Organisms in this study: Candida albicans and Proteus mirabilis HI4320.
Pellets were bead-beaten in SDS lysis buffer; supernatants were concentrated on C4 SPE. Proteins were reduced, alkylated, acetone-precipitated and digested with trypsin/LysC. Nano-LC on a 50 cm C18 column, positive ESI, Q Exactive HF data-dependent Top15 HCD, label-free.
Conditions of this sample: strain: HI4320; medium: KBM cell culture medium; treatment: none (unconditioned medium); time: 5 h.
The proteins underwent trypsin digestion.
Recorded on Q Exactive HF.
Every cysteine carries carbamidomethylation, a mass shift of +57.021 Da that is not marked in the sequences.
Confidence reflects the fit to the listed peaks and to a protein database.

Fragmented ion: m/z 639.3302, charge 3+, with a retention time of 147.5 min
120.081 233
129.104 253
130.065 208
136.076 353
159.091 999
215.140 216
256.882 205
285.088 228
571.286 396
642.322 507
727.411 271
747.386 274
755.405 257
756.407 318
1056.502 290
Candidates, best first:
- RIGEDALWDIAETDLAK (90%)
Modified residues: none; Molecular formula: C84H134N22O29; Calculated monoisotopic mass: 1914.9687 Da; Mass error: +0.0 ppm; Explained intensity: 65%; Bond coverage: 5 of 16; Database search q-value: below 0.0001; Protein's organism: Proteus mirabilis; Residues the ladder does not order: R1-D5, W8-D9, A11-K17
Peak assignments:
120.081 233 n/a
129.104 253 y1-18
130.065 208 n/a
136.076 353 n/a
159.091 999 imm W
215.140 216 n/a
256.882 205 n/a
285.088 228 n/a
571.286 396 b5
642.322 507 b6
727.411 271 a7
747.386 274 y7
755.405 257 b7
756.407 318 n/a
1056.502 290 b9